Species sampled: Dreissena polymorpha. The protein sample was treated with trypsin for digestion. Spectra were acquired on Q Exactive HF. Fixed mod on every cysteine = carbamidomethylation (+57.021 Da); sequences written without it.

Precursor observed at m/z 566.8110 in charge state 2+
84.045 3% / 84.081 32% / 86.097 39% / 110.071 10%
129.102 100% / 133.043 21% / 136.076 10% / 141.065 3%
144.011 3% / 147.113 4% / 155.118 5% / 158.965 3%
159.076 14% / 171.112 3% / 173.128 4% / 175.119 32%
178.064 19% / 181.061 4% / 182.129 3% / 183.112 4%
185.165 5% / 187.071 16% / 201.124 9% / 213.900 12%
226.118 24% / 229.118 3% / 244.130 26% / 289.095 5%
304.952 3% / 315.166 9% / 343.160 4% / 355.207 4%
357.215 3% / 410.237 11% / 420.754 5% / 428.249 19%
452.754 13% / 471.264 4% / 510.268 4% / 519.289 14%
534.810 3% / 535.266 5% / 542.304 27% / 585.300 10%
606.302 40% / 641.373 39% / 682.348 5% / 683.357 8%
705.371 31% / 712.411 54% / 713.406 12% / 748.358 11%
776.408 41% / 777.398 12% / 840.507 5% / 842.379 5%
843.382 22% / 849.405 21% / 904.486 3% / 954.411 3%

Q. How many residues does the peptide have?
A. 10 residues in total.

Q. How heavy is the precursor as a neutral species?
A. With 1.00728 as the proton mass, (m/z − 1.00728) × 2 = 1131.607 Da.

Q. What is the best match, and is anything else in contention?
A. IDKAVANM[+15.9949]VR
Estimated probability: 99%

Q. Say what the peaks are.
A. 84.081 K-NH3 immonium; 86.097 L/I immonium; 175.119 y1; 201.124 a2; 229.118 b2; 315.166 internal DKA; 357.215 b3; 410.237 b4-H2O; 420.754 y8-CH4SO 2+; 428.249 b4; 452.754 y8 2+; 471.264 y4-CH4SO; 510.268 y9 2+; 534.810 precursor-CH4SO 2+; 535.266 y4; 542.304 y5-CH4SO; 606.302 y5; 641.373 y6-CH4SO; 705.371 y6; 712.411 y7-CH4SO; 776.408 y7; 840.507 y8-CH4SO
Likely co-fragmented peptide: DAVTYTEHAK, 2+, precursor 567.78. Ions: 147.113 y1; 187.071 b2; 355.207 y3; 585.300 y5; 748.358 y6; 849.405 y7